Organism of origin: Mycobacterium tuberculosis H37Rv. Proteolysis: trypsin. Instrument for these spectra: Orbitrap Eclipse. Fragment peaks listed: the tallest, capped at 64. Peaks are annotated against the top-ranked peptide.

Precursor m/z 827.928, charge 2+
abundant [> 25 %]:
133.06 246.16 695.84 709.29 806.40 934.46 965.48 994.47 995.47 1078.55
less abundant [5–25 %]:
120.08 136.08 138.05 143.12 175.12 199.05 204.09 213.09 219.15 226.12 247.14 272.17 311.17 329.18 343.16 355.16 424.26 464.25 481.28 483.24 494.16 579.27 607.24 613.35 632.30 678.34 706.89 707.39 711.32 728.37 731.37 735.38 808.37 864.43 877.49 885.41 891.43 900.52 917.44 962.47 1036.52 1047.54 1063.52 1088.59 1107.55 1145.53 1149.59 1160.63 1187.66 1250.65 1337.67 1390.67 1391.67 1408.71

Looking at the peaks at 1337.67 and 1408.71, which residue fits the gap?
The gap amounts to 71.04; the matching residue is alanine (A) at residue mass 71.04.

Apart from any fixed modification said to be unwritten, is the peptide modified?
Negative.

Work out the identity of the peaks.
y1 +R	175.12
y7	735.38
y8 +E	864.43
y9 +T	965.48
y9²⁺	483.24
y11 +AL	1149.59
y12 +T	1250.65
y13 +S	1337.67
y14 +A	1408.71
b2 +VF	247.14
b11	1078.55
y14-NH3	1391.67
y14-H2O²⁺	695.84
a2	219.15
imm F	120.08

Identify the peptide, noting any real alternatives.
VFASTALTESAVMATR (99%)

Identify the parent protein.
Conserved alanine rich protein (Rv2844, I6Y1V1), residues 128 to 143.

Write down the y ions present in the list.
y1, y7, y8, y9, y11, y12, y13 and y14.

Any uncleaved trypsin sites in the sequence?
Count: 0.